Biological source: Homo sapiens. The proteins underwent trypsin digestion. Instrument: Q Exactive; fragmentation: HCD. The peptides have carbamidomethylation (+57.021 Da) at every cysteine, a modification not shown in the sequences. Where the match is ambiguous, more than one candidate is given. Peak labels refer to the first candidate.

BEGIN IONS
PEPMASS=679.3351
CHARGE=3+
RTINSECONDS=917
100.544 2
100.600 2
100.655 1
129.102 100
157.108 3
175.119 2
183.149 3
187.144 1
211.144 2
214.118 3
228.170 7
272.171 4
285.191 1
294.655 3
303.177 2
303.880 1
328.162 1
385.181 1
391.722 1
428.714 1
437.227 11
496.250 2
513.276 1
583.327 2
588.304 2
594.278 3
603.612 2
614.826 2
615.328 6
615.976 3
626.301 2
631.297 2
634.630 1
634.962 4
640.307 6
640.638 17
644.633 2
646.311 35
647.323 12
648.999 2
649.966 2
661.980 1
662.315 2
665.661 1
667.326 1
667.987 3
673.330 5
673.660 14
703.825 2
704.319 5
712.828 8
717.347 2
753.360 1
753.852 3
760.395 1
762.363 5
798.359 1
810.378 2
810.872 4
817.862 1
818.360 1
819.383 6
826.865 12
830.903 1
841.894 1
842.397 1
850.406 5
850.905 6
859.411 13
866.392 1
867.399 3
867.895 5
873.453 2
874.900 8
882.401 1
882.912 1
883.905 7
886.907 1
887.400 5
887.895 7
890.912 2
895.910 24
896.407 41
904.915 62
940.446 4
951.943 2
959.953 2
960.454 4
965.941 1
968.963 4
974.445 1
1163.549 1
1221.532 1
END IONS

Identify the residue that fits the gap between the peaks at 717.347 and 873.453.
Difference 156.106, in line with arginine (R) (residue mass 156.101).

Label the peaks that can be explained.
157.108 (y(1)-H2O) | 175.119 (y(1)) | 211.144 (b(2)-NH3) | 214.118 (int. NV) | 228.170 (b(2)) | 272.171 (y(2)) | 285.191 (b(3)) | 294.655 (y(4)++) | 328.162 (int. NNV) | 385.181 (int. GNNV) | 428.714 (y(6)-NH3++) | 437.227 (y(6)++) | 496.250 (b(5)-NH3) | 513.276 (b(5)) | 588.304 (y(4)) | 603.612 (y(14)+++) | 631.297 (y(9)++) | 646.311 (y(15)+++) | 673.330 (precursor-H2O+++) | 673.660 (precursor-NH3+++) | 703.825 (y(10)-H2O++) | 704.319 (y(10)-NH3++) | 712.828 (y(10)++) | 717.347 (y(5)) | 753.360 (y(11)-H2O++) | 753.852 (y(11)-NH3++) | 762.363 (y(11)++) | 810.378 (y(12)-H2O++) | 810.872 (y(12)-NH3++) | 819.383 (y(12)++) | 867.399 (y(13)-H2O++) | 867.895 (y(13)-NH3++) | 873.453 (y(6)) | 882.912 (b(14)++) | 895.910 (y(14)-H2O++) | 896.407 (y(14)-NH3++) | 904.915 (y(14)++) | 959.953 (y(15)-H2O++) | 960.454 (y(15)-NH3++) | 968.963 (y(15)++) | 1163.549 (b(10))

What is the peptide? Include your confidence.
VKGNNVYCLDRECRPR, 99%